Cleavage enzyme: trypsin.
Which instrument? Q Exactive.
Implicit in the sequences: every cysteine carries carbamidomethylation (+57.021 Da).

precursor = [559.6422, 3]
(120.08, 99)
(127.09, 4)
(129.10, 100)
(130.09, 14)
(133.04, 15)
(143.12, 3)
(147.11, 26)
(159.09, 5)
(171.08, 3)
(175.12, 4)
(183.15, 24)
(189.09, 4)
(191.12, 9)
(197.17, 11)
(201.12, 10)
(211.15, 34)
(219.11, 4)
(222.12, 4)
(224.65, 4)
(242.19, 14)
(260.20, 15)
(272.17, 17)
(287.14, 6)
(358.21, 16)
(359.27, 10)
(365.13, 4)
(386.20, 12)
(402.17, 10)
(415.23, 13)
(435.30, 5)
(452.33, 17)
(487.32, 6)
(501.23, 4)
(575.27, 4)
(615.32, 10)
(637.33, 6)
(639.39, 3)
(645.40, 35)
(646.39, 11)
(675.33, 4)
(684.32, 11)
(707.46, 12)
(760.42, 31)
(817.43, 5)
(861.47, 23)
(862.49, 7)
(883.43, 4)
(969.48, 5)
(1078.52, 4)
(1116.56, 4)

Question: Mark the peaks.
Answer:
| m/z | ion |
|---|---|
| 147.11 | y1 +K |
| 260.20 | y2 +L |
| 359.27 | y3 +V |
| 487.32 | y4 +Q |
| 645.40 | y6 +SA |
| 760.42 | y7 +D |
| 861.47 | y8 +T |
| 1078.52 | y10 +GC |
| 242.19 | b2 +KL |
| 452.33 | b4 +PL |
| 129.10 | y1-H2O |
| 130.09 | y1-NH3 |
| 435.30 | b4-NH3 |
| 639.39 | b6-NH3 |
| 183.15 | internal LP-CO |
| 211.15 | internal LP |
| 287.14 | internal SAQ |
| 358.21 | internal PLF |
| 365.13 | internal FGC |
| 386.20 | internal SAQV |
| 402.17 | internal DSAQ |
| 415.23 | internal PLFG |
| 575.27 | internal PLFGC |
| 120.08 | imm(F) |
| 133.04 | imm(C(cam)) |

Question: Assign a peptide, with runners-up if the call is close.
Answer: KLPLFGCTDSAQVLK
Estimated confidence: high

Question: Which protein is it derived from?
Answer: Ribulose bisphosphate carboxylase small subunit 2B, chloroplastic (RBCS-2B, P10797), residues 126 to 140 (other genes whose proteins hold it: 5).